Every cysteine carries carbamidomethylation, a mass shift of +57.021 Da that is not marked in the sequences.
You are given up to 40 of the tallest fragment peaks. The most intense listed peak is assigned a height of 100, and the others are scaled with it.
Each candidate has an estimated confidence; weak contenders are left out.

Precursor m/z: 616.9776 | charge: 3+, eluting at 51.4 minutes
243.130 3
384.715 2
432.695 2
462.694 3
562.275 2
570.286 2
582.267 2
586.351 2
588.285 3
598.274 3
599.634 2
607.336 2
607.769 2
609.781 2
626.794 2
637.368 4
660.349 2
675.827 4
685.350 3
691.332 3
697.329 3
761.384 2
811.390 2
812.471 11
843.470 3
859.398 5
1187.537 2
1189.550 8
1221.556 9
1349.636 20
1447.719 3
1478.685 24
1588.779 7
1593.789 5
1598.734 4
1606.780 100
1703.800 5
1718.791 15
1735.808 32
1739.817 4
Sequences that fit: not identified
Precursor neutral mass: 1847.911 Da

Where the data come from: The sample material stems from Flavobacterium johnsoniae. Digest: trypsin. The peptides were measured on timsTOF Pro.